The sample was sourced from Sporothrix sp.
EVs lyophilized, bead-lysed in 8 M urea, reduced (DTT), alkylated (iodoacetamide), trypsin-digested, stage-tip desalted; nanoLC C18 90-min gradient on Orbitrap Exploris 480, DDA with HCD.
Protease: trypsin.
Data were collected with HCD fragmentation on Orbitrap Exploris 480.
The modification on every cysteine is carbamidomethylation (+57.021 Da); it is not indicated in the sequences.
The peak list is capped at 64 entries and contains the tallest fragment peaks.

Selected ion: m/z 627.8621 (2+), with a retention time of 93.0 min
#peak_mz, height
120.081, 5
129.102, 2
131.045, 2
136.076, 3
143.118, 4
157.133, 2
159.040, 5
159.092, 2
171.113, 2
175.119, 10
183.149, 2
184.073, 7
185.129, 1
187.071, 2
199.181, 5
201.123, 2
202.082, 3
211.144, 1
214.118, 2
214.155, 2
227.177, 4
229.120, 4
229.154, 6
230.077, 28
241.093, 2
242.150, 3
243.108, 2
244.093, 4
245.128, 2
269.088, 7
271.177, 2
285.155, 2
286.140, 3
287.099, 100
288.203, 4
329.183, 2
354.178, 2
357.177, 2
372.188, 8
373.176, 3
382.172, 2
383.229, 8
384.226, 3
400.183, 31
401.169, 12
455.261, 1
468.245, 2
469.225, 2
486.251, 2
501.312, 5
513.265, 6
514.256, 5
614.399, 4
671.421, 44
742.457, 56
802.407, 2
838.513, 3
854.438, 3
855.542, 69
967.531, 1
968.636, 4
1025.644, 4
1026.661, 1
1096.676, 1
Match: (carb)-DAGLIAGLNVLR - low, 45% or (carb)-DAGIIAGLNVLR - low, 45%
Neutral mass: 1253.710 Da
What each peak is (first sequence): 287.099 b3, 855.542 y8, 742.457 y7, 671.421 y6, 400.183 b4, 230.077 b2, 175.119 y1, 372.188 a4, 269.088 b3-H2O, 513.265 b5, 501.312 y4, 199.181 internal LI-CO, 159.040 b1, 227.177 internal LI, 1025.644 y10, 143.118 internal GL-CO, 614.399 y5, 288.203 y2, 202.082 a2, 242.150 internal AGL, 384.226 internal GLNV, 838.513 y8-NH3, 214.118 internal NV, 382.172 b4-H2O, 131.045 a1, 157.133 internal IA-CO, 285.155 internal GLN, 171.113 internal GL, 271.177 y2-NH3, 1096.676 y11, 185.129 internal IA